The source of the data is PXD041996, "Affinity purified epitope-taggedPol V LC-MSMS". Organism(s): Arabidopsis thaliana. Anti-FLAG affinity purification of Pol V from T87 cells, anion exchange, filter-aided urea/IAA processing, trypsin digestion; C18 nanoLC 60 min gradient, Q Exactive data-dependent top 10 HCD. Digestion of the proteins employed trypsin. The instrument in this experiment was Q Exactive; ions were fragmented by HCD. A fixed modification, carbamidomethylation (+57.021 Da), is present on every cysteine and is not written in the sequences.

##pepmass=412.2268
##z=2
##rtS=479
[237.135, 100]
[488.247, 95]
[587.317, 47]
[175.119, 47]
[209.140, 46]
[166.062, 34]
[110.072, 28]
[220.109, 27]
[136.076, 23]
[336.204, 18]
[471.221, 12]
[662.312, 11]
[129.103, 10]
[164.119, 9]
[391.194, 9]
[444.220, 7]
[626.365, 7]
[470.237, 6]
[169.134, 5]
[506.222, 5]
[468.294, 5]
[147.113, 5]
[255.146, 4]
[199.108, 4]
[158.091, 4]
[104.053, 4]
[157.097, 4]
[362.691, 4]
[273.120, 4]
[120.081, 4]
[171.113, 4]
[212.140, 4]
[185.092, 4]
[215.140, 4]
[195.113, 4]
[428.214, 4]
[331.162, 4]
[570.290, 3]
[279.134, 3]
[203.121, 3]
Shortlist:
- VHVPTDR (confidence 0.99)
Calculated monoisotopic mass: 822.4348 Da | Precursor error: +5.2 ppm | Intensity explained: 69% | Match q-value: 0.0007 | Residues whose order the peaks leave open: T5-D6
Interpreted peaks: [(175.12, "y1 +R"), (391.19, "y3 +TD"), (488.25, "y4 +P"), (587.32, "y5 +V"), (362.69, "y6++ +H"), (237.14, "b2 +VH"), (336.20, "b3 +V"), (158.09, "y1-NH3"), (273.12, "y2-NH3"), (470.24, "y4-H2O"), (471.22, "y4-NH3"), (570.29, "y5-NH3"), (209.14, "a2"), (171.11, "int PT-CO"), (199.11, "int PT"), (110.07, "Imm-H")]